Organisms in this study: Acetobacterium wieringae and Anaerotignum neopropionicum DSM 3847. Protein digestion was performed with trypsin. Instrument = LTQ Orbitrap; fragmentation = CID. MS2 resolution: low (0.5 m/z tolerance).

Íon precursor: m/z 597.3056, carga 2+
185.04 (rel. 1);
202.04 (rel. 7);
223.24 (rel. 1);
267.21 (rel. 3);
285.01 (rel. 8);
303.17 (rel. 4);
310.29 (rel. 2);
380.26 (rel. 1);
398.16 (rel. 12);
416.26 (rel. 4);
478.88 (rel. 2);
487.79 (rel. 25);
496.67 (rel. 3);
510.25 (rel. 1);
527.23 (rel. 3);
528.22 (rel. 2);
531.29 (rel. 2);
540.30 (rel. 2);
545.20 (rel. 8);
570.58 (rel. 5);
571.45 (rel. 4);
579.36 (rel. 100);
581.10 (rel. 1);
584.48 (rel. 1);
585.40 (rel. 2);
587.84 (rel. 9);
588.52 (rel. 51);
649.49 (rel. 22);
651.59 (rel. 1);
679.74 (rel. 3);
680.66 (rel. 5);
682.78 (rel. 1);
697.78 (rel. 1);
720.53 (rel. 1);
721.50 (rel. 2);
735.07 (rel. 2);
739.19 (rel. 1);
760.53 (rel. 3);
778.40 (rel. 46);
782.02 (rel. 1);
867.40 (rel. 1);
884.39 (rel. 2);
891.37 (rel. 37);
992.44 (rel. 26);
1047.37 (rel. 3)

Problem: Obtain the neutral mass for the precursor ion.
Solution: Applying (m/z − 1.00728) × 2 yields 1192.597 Da.

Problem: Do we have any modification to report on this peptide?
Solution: Modifications to report: none.

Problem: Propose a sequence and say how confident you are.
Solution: NSTIEPELYK
Conf.: almost certain, 99%
Also possible: -

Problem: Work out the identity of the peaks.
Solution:
202.04: b2
285.01: b3-H2O
303.17: b3
310.29: y2
398.16: b4-H2O
416.26: b4
487.79: y8-H2O^2
496.67: y8^2
527.23: b5-H2O
531.29: y9-H2O^2
540.30: y9^2
545.20: b5
588.52: precursor-H2O^2
649.49: y5
760.53: y6-H2O
778.40: y6
884.39: b8
891.37: y7
992.44: y8
1047.37: b9

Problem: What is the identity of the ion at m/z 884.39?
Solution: That peak, m/z 884.39, is b8: the first 8 residues (NSTIEPEL), charge 1+.

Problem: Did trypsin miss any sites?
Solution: None.

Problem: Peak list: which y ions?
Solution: y2, y5, y6, y7, y8 and y9.

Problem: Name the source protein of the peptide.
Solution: Citrate synthase (FXB42_05570, A0A5D0WTP2, Acetobacterium wieringae), residues 23 to 32 (not unique: other genes encoding it, 1).